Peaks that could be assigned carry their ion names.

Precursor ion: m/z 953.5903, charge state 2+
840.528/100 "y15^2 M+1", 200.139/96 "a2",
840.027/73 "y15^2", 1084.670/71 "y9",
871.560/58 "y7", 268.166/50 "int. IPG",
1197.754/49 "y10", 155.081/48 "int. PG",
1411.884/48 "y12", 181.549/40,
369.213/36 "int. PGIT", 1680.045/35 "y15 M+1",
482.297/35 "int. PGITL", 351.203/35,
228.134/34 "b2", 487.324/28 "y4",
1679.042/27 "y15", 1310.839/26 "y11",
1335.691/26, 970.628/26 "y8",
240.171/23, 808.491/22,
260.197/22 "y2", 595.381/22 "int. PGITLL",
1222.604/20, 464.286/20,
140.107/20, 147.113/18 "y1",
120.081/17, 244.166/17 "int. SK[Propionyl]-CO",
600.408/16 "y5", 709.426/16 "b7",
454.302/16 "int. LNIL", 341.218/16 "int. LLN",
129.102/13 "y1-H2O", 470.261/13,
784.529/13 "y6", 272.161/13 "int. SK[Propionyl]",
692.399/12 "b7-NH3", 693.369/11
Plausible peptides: {"NIPGITLLNVSK[Propionyl]LNILK": "90%"}
Elemental formula: C88H156N22O24
Calculated monoisotopic mass: 1905.1663 Da
Precursor mass error: -0.1 ppm
Intensity explained: 81%
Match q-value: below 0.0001
Protein match: Large ribosomal subunit protein uL4 (RPL4, P36578)
Residues whose order the peaks leave open: N1-I2, P3-I5, N14-I15

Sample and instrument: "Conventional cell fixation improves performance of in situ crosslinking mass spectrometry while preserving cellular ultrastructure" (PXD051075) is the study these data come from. The study's record names Escherichia coli and Homo sapiens. Experimental condition: strain: A549; material: cells; treatment: no fixation; dose: 1 mM labeling reagent; time: 30 min labeling; medium: Ham's F-12K with 10% FBS. enzyme=trypsin. Instrument: Orbitrap Eclipse; fragmentation: HCD.